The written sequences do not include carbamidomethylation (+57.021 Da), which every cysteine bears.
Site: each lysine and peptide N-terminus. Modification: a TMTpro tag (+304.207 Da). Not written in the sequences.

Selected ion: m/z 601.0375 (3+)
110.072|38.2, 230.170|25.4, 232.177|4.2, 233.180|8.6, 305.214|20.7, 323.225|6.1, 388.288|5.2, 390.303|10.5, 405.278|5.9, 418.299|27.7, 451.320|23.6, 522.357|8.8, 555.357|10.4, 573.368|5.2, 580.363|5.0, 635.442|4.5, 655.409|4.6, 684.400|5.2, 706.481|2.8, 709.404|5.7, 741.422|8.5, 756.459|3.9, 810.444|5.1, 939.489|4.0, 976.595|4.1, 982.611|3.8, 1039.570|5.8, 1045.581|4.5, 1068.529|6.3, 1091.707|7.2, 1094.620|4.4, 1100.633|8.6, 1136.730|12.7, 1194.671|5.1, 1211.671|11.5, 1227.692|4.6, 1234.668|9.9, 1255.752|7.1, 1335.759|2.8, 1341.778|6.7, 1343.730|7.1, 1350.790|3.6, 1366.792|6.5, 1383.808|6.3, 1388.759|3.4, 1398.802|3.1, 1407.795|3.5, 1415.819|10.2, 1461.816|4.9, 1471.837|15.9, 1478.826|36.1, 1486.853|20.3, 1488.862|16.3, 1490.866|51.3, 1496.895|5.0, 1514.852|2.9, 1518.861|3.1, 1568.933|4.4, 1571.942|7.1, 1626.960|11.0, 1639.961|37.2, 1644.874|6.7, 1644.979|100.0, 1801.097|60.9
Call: LQGGKEEK (prob. 90%)
Modified residues: only the fixed ones | Molecular formula: C61[13C]21H140N14[15N]6O23 | Calculated mass: 1800.0927 Da | Intensity explained: 23% | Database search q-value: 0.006 | Source protein: Synaptopodin-2 (SYNPO2, A0A9F2R280) | Protein positions: 21-28 | Residues whose order the peaks leave open: G3-K5
Annotated peaks: 1801.097 (parent+), 418.299 (b1+), 451.320 (y1+), 305.214 (cleaved tag), 390.303 (a1+), 1255.752 (y6+), 1366.792 (y7-NH3+), 1383.808 (y7+), 709.404 (y3+), 580.363 (y2+), 1350.790 (b7+)

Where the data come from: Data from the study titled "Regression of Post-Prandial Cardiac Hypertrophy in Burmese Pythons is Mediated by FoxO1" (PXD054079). The biological material was derived from Python bivittatus. Experimental condition: material: heart ventricle tissue; mixed: pooled feeding timepoints (TMT multiplex). Enzyme used for proteolysis: trypsin. MS used: Q Exactive HF-X. The software merged each recognised isotope cluster into one peak at charge 1.